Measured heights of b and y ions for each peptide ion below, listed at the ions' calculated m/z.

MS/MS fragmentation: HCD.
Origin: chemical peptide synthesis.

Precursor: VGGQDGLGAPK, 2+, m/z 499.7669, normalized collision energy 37
    147.113 | 0.97 y1
    157.097 | 0.55 b2
    244.166 | 1.00 y2
    315.203 | 0.19 y3
    372.224 | 0.26 y4
    542.330 | 0.13 y6
    657.357 | 0.28 y7
    785.415 | 0.19 y8
    842.437 | 0.14 y9
    899.458 | 0.47 y10

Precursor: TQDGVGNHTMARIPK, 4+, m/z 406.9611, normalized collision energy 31
    147.113 | 0.26 y1
    230.114 | 0.17 b2
    244.166 | 0.25 y2
    318.517 | 0.04 y8^3
    345.140 | 0.02 b3
    356.531 | 0.02 y9^3
    357.250 | 0.02 y3
    358.218 | 0.05 y6^2
    375.538 | 0.11 y10^3
    408.561 | 0.07 y11^3
    408.742 | 0.10 y7^2
    427.568 | 0.06 y12^3
    465.910 | 0.04 y13^3
    477.271 | 0.25 y8^2
    513.351 | 0.04 y4
    534.293 | 0.08 y9^2
    562.803 | 1.00 y10^2
    584.388 | 0.13 y5
    612.338 | 0.14 y11^2
    640.848 | 0.14 y12^2
    698.362 | 0.05 y13^2
    715.428 | 0.23 y6
    816.476 | 0.29 y7

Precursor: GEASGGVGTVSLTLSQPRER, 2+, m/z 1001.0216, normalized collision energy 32
    175.119 | 0.33 y1
    187.071 | 0.08 b2
    258.108 | 0.06 b3
    304.162 | 0.07 y2
    345.140 | 0.06 b4
    459.183 | 0.07 b6
    557.315 | 0.17 y4
    558.252 | 0.07 b7
    693.889 | 0.07 y12^2
    722.399 | 0.06 y13^2
    771.934 | 0.07 y14^2
    772.406 | 0.10 y6
    800.444 | 0.06 y15^2
    828.955 | 0.10 y16^2
    872.471 | 0.18 y17^2
    885.490 | 0.08 y7
    907.990 | 1.00 y18^2
    986.538 | 0.20 y8
    1186.654 | 0.11 y10
    1285.722 | 0.09 y11
    1443.791 | 0.12 y13
    1826.924 | 0.11 b19

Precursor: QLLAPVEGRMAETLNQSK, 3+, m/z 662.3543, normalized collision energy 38
    147.113 | 1.00 y1
    234.145 | 0.80 y2
    242.150 | 0.75 b2
    355.234 | 0.35 b3
    362.203 | 0.11 y3
    476.246 | 0.41 y4
    617.814 | 0.21 y11^2
    682.335 | 0.20 y12^2
    731.870 | 0.31 y13^2
    780.396 | 0.93 y14^2
    815.914 | 0.17 y15^2

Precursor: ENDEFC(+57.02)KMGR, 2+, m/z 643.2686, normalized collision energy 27
    175.119 | 0.17 y1
    232.140 | 0.66 y2
    359.120 | 0.18 b3
    363.181 | 0.71 y3
    399.691 | 0.18 y6^2
    464.212 | 0.21 y7^2
    488.162 | 0.10 b4
    491.276 | 0.42 y4
    521.726 | 0.56 y8^2
    578.747 | 0.75 y9^2
    651.307 | 0.87 y5
    798.375 | 1.00 y6
    927.418 | 0.47 y7
    1042.444 | 0.64 y8
    1054.397 | 0.10 b8